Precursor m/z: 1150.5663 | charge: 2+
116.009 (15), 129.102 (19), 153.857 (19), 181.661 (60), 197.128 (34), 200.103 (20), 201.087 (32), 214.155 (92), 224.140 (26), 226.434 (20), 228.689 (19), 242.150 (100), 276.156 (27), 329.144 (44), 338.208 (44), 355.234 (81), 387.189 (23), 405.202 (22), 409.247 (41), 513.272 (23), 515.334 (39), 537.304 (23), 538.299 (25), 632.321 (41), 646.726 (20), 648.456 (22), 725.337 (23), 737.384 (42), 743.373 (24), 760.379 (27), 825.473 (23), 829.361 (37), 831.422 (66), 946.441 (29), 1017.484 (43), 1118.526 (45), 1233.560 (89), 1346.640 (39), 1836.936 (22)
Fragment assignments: y2 at 276.156, y3 at 405.202, y5 at 632.321, y6 at 760.379, y7 at 831.422, y8 at 946.441, y9 at 1017.484, y10 at 1118.526, y11 at 1233.560, y12 at 1346.640, b2 at 242.150, b3 at 355.234, y1-H2O at 129.102, y3-H2O at 387.189, b2-H2O at 224.140, b3-NH3 at 338.208, b4-NH3 at 409.247, b5-H2O at 537.304, b7-NH3 at 737.384, a2 at 214.155, internal QA at 200.103, internal AE at 201.087, internal AEQ at 329.144
Call: QLIAEQAAEIDTADAQNLEEK, probability 99%
Modifications: none
Formula: C96H158N26O39
Calculated monoisotopic mass: 2299.1179 Da
Precursor mass error: +0.0 ppm
Backbone bonds with an ion: 12 of 20
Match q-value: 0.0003
Protein match: UDP-galactopyranose mutase (glf, P9WIQ1)
Residues whose order the peaks leave open: Q1-L2, A4-E9, N17-L18, E20-K21

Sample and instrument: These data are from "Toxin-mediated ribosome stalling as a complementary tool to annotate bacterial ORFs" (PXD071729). The biological source of the sample is Mycobacterium tuberculosis H37Rv. enzyme=trypsin. MS used: Orbitrap Eclipse.